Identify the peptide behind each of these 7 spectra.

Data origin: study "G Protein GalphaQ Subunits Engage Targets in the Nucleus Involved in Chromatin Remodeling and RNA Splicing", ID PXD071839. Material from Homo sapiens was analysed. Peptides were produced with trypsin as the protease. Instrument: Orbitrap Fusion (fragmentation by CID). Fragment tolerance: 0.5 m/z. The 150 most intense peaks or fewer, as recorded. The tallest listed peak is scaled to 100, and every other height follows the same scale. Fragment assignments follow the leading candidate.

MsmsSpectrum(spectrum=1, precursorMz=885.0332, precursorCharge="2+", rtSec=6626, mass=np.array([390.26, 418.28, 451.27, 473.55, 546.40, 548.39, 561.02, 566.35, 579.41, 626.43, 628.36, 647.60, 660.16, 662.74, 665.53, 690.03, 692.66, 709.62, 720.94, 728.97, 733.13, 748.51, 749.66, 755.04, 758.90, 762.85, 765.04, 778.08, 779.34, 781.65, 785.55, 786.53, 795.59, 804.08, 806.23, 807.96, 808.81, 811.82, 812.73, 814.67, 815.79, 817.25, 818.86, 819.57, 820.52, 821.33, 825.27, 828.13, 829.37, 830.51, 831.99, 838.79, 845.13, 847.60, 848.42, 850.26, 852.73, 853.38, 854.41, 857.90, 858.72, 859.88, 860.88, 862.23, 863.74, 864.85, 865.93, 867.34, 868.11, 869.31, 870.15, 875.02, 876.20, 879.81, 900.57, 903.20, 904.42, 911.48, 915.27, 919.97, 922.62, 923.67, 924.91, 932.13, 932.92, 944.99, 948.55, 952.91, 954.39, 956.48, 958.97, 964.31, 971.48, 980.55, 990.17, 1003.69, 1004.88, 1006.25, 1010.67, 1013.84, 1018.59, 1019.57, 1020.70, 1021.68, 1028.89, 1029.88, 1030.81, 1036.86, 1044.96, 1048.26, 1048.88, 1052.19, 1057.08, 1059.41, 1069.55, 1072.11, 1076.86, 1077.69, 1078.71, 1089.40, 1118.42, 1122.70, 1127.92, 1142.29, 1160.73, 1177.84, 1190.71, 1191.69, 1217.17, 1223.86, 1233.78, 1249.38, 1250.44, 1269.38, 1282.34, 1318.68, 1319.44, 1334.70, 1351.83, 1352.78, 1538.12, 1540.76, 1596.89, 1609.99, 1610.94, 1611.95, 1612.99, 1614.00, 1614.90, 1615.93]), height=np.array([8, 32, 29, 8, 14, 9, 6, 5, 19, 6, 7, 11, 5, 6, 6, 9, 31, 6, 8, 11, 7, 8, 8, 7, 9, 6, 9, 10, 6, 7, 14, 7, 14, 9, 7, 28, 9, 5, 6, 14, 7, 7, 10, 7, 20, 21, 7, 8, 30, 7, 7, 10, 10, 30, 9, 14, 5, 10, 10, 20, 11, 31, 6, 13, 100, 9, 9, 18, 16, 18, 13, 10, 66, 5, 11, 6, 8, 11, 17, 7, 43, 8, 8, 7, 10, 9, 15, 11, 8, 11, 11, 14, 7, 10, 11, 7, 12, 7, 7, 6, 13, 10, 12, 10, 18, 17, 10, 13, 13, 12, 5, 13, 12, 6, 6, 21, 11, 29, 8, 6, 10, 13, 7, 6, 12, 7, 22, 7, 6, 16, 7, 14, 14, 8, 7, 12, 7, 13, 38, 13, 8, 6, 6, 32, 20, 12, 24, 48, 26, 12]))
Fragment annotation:
m/z 451.27: y1
m/z 579.41: y2
m/z 692.66: y3
m/z 922.62: y5
m/z 1021.68: y6
m/z 1122.70: y7
m/z 1223.86: y8
m/z 1351.83: y9
m/z 418.28: b1
m/z 546.40: b2
m/z 748.51: b4
m/z 847.60: b5
m/z 948.55: b6
m/z 1077.69: b7
m/z 1190.71: b8
m/z 1003.69: y6-H2O
m/z 390.26: a1
m/z 819.57: a5
m/z 876.20: precursor-H2O 2+
m/z 848.42: b5 M+1
m/z 923.67: y5 M+1
m/z 1078.71: b7 M+1
m/z 1191.69: b8 M+1
m/z 1352.78: y9 M+1
Peptide: [+304.2071]-IQTTVTELQK[+304.2071]
Reliability: 0.99
Theoretical neutral mass: 1768.0591 Da
Intensity explained: 24%
Bonds covered: 9 of 9
From protein: Early endosome antigen 1 (EEA1, Q15075)
Position in protein: 834-843

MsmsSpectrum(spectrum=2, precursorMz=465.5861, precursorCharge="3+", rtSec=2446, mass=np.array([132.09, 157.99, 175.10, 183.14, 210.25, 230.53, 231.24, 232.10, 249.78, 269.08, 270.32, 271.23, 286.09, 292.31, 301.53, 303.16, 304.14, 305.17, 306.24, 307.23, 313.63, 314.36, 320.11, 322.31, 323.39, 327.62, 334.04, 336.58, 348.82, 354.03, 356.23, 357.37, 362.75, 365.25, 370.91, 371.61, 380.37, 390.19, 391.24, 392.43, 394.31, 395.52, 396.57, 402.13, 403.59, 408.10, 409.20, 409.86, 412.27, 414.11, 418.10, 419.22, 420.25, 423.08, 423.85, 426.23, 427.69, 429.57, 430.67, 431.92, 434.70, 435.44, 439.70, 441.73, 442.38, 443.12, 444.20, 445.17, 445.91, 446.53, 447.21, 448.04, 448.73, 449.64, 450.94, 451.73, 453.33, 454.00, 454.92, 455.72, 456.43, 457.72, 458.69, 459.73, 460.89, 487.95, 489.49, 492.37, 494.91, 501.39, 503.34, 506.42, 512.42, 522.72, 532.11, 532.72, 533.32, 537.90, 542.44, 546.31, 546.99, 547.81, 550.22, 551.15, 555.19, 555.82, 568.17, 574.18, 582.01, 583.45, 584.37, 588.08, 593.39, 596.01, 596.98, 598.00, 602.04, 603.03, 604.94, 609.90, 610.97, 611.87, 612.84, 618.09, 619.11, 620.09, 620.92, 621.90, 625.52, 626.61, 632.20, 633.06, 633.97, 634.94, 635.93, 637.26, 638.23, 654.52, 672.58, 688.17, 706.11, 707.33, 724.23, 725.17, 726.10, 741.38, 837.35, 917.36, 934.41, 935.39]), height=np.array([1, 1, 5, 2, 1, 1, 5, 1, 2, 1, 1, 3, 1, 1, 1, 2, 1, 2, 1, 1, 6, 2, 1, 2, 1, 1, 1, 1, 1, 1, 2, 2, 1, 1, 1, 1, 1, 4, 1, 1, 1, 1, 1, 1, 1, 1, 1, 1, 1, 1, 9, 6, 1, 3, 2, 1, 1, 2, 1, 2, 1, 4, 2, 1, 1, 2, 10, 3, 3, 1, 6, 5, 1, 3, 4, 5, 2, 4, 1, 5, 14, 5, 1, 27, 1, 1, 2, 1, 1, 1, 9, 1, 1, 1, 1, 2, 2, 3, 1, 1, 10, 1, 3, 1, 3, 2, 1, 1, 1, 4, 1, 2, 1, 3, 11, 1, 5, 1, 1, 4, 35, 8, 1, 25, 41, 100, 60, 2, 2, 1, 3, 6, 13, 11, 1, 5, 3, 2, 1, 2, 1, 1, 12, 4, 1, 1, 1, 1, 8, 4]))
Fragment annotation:
m/z 175.10: y1
m/z 390.19: y3
m/z 550.22: y4
m/z 637.26: y5
m/z 724.23: y6
m/z 934.41: y8
m/z 503.34: b6 2+
m/z 546.99: b7 2+
m/z 610.97: b8 2+
m/z 459.73: precursor-H2O 3+
m/z 391.24: y3 M+1
m/z 551.15: y4 M+1
m/z 638.23: y5 M+1
m/z 725.17: y6 M+1
m/z 935.39: y8 M+1
Peptide: [+304.2071]-RPISSC[+57.0215]SQR
Reliability: 0.99
Theoretical neutral mass: 1393.7421 Da
Intensity explained: 20%
Bonds covered: 7 of 8
From protein: Keratinocyte proline-rich protein (KPRP, Q5T749)
Position in protein: 312-320

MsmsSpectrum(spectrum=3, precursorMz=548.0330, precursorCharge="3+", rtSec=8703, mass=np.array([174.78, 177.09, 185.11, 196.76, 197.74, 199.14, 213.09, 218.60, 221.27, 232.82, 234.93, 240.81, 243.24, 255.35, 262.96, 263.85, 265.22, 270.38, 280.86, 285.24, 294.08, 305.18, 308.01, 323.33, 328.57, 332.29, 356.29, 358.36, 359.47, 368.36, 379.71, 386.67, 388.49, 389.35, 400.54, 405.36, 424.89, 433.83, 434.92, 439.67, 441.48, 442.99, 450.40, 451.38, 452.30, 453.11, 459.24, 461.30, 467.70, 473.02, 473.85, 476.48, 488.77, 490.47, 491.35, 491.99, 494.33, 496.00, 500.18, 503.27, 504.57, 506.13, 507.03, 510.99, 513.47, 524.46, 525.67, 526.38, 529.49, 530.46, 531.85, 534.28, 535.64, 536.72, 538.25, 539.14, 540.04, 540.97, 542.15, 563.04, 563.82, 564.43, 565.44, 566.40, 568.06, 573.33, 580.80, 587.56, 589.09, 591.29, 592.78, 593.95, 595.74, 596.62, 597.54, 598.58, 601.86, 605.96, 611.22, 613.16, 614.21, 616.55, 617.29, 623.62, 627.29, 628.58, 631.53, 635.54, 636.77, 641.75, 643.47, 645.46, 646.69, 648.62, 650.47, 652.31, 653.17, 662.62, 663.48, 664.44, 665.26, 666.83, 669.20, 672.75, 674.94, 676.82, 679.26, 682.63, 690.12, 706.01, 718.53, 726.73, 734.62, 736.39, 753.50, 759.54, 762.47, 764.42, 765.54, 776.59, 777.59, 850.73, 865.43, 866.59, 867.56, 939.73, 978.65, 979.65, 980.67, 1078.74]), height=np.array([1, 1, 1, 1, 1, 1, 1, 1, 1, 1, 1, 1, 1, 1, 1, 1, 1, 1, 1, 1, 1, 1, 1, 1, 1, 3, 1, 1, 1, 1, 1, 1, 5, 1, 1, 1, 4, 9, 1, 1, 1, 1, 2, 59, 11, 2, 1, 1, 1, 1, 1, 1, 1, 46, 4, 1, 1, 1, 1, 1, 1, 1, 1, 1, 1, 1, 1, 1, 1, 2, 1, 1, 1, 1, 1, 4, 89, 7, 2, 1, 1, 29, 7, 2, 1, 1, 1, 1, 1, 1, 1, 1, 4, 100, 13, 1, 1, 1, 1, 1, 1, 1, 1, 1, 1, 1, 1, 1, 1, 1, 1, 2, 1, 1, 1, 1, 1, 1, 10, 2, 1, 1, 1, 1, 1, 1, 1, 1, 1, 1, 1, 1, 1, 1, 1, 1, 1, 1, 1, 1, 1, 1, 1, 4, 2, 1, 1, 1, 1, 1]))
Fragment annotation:
m/z 451.38: y1
m/z 564.43: y2
m/z 663.48: y3
m/z 332.29: y3 2+
m/z 565.44: b2
m/z 866.59: b5
m/z 433.83: b5 2+
m/z 490.47: b6 2+
m/z 540.04: b7 2+
m/z 596.62: b8 2+
m/z 645.46: y3-H2O
m/z 530.46: y7-H2O 2+
m/z 424.89: b5-H2O 2+
m/z 566.40: b2 M+1
m/z 664.44: y3 M+1
m/z 867.56: b5 M+1
Peptide: [+304.2071]-FLSTLIVLK[+304.2071]
Reliability: 0.99
Theoretical neutral mass: 1641.0726 Da
Intensity explained: 75%
Bonds covered: 5 of 8
From protein: Coiled-coil domain-containing protein 138 (CCDC138, Q96M89)
Position in protein: 493-501

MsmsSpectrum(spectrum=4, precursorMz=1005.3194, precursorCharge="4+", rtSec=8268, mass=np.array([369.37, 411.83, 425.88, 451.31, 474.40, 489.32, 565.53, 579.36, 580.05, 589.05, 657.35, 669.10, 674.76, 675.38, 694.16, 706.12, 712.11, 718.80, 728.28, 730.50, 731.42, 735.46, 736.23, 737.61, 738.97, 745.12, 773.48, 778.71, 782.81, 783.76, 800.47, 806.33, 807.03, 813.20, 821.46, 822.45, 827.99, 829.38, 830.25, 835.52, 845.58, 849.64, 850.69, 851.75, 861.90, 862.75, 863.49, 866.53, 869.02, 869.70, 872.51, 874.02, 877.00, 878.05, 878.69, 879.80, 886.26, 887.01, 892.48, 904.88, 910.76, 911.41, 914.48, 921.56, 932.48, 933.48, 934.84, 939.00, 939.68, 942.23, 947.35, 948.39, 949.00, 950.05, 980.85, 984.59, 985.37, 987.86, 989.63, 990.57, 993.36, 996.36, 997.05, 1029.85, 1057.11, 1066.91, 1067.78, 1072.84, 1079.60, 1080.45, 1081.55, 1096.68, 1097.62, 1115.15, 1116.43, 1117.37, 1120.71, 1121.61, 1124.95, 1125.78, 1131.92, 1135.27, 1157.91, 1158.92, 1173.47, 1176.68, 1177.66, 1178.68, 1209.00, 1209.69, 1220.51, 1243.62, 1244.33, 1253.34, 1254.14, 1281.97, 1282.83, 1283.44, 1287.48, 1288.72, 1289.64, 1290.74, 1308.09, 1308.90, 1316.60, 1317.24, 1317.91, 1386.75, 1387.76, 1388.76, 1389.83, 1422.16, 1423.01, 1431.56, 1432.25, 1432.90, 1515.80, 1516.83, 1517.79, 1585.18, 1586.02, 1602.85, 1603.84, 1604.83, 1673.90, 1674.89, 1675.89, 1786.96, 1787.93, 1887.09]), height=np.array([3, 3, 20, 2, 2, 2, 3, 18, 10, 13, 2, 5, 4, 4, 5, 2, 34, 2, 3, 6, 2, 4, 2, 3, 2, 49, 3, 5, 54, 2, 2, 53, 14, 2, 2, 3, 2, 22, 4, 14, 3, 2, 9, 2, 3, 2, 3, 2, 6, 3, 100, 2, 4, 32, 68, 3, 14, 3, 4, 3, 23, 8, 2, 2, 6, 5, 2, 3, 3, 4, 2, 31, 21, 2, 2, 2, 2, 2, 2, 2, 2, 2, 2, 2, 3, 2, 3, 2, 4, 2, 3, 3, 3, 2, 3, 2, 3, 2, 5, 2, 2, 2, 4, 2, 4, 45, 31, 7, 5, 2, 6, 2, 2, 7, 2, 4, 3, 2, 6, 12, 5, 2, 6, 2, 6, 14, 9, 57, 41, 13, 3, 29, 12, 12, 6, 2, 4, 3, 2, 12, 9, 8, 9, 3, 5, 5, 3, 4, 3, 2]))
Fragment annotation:
m/z 730.50: y6
m/z 845.58: y7
m/z 932.48: y8
m/z 1079.60: y9
m/z 1176.68: y10
m/z 589.05: y10 2+
m/z 1386.75: y12
m/z 1515.80: y13
m/z 1602.85: y14
m/z 1673.90: y15
m/z 1786.96: y16
m/z 1431.56: y26 2+
m/z 1585.18: y29 2+
m/z 737.61: b1
m/z 850.69: b2
m/z 425.88: b2 2+
m/z 1157.91: b5
m/z 579.36: b5 2+
m/z 886.26: b11 2+
m/z 745.12: b15 3+
m/z 782.81: b16 3+
m/z 806.33: b17 3+
m/z 835.52: b18 3+
m/z 1317.24: b19 2+
m/z 910.76: b20 3+
m/z 948.39: b21 3+
m/z 829.38: b18-H2O 3+ or y15-NH3 2+
m/z 1422.16: b21 2+ or y26-H2O 2+
m/z 731.42: y6 M+1
m/z 851.75: b2 M+1
m/z 1080.45: y9 M+1
m/z 1158.92: b5 M+1
m/z 1177.66: y10 M+1
m/z 1387.76: y12 M+1
m/z 1516.83: y13 M+1
m/z 1603.84: y14 M+1
m/z 1674.89: y15 M+1
m/z 1787.93: y16 M+1
Peptide: [+304.2071]-K[+304.2071]LPPLPSLTSQPHQVLASEPIPFSDLQQVSR
Reliability: 0.99
Theoretical neutral mass: 4017.2548 Da
Intensity explained: 50%
Bonds covered: 15 of 30
From protein: Ragulator complex protein LAMTOR1 (LAMTOR1, Q6IAA8)
Position in protein: 104-134

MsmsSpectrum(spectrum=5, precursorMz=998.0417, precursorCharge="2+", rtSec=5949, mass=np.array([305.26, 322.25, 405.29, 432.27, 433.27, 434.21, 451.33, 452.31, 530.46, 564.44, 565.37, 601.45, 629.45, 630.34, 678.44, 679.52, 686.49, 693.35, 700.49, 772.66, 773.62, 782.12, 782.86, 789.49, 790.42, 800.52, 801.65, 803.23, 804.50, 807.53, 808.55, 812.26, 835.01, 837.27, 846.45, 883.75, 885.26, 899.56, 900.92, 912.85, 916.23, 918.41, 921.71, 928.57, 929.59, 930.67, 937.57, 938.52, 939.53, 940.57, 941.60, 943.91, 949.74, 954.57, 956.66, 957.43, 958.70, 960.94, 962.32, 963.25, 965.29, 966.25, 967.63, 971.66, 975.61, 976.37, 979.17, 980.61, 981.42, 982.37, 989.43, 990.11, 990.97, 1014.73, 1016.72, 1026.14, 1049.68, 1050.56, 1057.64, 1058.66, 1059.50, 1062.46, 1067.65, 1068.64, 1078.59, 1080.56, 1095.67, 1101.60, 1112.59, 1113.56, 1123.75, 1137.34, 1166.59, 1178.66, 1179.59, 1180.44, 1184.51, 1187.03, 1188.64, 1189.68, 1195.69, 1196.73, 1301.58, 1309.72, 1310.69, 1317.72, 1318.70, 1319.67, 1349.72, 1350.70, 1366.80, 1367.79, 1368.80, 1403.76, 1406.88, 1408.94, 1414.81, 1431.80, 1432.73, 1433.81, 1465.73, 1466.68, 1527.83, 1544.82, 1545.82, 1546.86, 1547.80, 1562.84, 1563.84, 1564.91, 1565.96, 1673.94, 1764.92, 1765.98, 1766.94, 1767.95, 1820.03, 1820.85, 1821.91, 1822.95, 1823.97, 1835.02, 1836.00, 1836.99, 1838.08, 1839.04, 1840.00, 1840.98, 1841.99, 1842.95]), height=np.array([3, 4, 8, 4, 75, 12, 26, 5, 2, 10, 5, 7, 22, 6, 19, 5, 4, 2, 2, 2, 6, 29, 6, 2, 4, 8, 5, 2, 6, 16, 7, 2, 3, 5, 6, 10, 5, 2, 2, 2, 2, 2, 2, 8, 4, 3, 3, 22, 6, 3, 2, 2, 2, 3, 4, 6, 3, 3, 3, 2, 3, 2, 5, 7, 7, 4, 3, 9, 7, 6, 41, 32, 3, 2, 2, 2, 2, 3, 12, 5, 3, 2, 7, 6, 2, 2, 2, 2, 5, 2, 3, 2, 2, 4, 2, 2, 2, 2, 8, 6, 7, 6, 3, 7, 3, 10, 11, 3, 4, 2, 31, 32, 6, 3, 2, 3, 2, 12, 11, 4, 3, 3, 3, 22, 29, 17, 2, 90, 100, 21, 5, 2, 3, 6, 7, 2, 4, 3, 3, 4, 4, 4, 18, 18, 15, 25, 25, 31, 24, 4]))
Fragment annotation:
m/z 451.33: y1
m/z 564.44: y2
m/z 678.44: y3
m/z 807.53: y4
m/z 938.52: y5
m/z 1067.65: y6
m/z 1195.69: y7
m/z 1309.72: y8
m/z 1366.80: y9
m/z 1465.73: y10
m/z 1562.84: y11
m/z 782.12: y11 2+
m/z 433.27: b1
m/z 530.46: b2
m/z 629.45: b3
m/z 686.49: b4
m/z 800.52: b5
m/z 928.57: b6
m/z 1057.64: b7
m/z 1188.64: b8
m/z 1317.72: b9
m/z 1431.80: b10
m/z 1544.82: b11
m/z 789.49: y4-H2O
m/z 1049.68: y6-H2O
m/z 1050.56: y6-NH3
m/z 1178.66: y7-NH3
m/z 1349.72: y9-NH3
m/z 1545.82: y11-NH3
m/z 1527.83: b11-NH3
m/z 405.29: a1
m/z 601.45: a3
m/z 1403.76: a10
m/z 989.43: precursor-H2O 2+
m/z 434.21: b1 M+1
m/z 452.31: y1 M+1
m/z 630.34: b3 M+1
m/z 679.52: y3 M+1
m/z 808.55: y4 M+1
m/z 929.59: b6 M+1
m/z 939.53: y5 M+1
m/z 1058.66: b7 M+1
m/z 1179.59: y7-NH3 M+1
m/z 1189.68: b8 M+1
m/z 1196.73: y7 M+1
m/z 1310.69: y8 M+1
m/z 1318.70: b9 M+1
m/z 1350.70: y9-NH3 M+1
m/z 1367.79: y9 M+1
m/z 1432.73: b10 M+1
m/z 1466.68: y10 M+1
m/z 1546.86: y11-NH3 M+1
m/z 1563.84: y11 M+1
Peptide: [+304.2071]-QPVGNQEMENLK[+304.2071]
Reliability: 0.99
Theoretical neutral mass: 1994.0752 Da
Intensity explained: 61%
Bonds covered: 11 of 11
From protein: Golgin subfamily A member 3 (GOLGA3, Q08378)
Position in protein: 1279-1290

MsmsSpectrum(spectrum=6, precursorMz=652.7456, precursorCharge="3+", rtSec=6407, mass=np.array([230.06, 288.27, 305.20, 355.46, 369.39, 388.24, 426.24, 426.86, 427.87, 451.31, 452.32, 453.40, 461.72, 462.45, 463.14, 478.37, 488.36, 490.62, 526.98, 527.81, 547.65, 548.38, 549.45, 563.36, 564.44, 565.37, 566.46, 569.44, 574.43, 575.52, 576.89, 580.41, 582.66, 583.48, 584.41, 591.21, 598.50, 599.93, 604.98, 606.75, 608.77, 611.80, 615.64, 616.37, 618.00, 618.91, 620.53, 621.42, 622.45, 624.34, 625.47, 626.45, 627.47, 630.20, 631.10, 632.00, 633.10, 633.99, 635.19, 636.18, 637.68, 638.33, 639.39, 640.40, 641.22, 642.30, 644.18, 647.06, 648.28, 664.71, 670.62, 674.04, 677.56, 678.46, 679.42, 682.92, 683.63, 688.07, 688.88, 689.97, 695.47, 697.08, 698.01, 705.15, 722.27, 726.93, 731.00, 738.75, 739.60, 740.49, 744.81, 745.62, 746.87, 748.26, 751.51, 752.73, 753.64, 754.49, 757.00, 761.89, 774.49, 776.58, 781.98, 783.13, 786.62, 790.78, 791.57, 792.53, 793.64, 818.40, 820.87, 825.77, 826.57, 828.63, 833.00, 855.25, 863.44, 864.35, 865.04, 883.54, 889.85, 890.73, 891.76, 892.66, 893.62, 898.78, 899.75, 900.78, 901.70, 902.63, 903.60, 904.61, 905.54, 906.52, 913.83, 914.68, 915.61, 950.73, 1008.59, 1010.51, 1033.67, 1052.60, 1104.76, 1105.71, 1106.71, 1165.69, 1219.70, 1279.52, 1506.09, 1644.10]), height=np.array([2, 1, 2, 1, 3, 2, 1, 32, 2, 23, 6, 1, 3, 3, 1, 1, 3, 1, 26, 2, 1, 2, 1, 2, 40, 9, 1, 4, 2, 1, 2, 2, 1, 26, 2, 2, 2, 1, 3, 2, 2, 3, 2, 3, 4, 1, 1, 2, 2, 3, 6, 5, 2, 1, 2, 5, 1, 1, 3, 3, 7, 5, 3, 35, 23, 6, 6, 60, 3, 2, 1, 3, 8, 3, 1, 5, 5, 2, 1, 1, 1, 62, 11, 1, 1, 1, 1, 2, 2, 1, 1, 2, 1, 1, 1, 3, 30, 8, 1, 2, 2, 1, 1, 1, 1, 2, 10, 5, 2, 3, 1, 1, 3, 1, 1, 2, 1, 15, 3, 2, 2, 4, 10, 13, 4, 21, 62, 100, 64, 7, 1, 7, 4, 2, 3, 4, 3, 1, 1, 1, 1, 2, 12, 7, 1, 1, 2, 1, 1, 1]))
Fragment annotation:
m/z 451.31: y1
m/z 564.44: y2
m/z 677.56: y3
m/z 791.57: y4
m/z 904.61: y5
m/z 1104.76: y7
m/z 369.39: b1 2+
m/z 426.86: b2 2+
m/z 462.45: b3 2+
m/z 526.98: b4 2+
m/z 583.48: b5 2+
m/z 640.40: b6 2+
m/z 697.08: b7 2+
m/z 753.64: b8 2+
m/z 647.06: precursor-H2O 3+
m/z 452.32: y1 M+1
m/z 565.37: y2 M+1
m/z 678.46: y3 M+1
m/z 792.53: y4 M+1
m/z 1105.71: y7 M+1
Peptide: [+304.2071]-K[+304.2071]DAELNILK[+304.2071]
Reliability: 0.99
Theoretical neutral mass: 1955.2237 Da
Intensity explained: 41%
Bonds covered: 8 of 8
From protein: Very large A-kinase anchor protein (CRYBG3, Q68DQ2)
Position in protein: 1552-1560

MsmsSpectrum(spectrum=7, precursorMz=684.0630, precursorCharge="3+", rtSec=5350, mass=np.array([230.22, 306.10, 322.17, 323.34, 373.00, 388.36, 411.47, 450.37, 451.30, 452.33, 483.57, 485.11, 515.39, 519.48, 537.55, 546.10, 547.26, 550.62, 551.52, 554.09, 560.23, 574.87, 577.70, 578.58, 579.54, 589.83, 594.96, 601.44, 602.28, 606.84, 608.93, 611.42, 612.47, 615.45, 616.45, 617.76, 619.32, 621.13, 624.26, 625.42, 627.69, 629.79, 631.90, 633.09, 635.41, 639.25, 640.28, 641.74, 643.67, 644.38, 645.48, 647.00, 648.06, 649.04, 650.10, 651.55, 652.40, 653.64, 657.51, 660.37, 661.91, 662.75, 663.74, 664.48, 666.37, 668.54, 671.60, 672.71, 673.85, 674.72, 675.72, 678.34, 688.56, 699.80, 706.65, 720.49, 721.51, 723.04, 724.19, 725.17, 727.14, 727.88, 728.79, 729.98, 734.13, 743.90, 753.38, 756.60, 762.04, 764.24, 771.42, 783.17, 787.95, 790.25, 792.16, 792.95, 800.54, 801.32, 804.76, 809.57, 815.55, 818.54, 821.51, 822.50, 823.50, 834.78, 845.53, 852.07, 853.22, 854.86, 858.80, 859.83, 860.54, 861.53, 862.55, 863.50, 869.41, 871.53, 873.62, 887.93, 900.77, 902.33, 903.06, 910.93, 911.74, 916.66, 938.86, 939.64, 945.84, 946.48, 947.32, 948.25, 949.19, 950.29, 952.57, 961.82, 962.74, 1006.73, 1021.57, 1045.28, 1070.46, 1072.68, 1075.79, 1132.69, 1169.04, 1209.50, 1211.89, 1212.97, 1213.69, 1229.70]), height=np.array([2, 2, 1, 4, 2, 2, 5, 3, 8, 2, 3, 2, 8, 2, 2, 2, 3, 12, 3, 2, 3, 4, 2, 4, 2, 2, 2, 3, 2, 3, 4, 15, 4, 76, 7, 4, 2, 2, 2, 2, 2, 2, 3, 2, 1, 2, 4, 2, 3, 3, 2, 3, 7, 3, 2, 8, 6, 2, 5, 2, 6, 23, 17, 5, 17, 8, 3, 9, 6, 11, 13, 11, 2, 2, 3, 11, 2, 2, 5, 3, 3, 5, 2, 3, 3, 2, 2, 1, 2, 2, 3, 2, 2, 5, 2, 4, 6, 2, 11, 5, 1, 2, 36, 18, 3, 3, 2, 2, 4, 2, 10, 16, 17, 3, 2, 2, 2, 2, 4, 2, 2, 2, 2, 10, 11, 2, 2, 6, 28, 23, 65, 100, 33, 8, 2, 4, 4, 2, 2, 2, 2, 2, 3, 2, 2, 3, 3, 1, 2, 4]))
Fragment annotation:
m/z 451.30: y1
m/z 611.42: y2
m/z 821.51: y4
m/z 515.39: b3 2+
m/z 550.62: b4 2+
m/z 1229.70: b5
m/z 615.45: b5 2+
m/z 720.49: b7 2+
m/z 678.34: precursor-H2O 3+
m/z 452.33: y1 M+1
m/z 612.47: y2 M+1
m/z 822.50: y4 M+1
Peptide: [+304.2071]-YK[+304.2071]EAEPLC[+57.0215]K[+304.2071]
Reliability: 0.99
Theoretical neutral mass: 2049.1750 Da
Intensity explained: 21%
Bonds covered: 5 of 8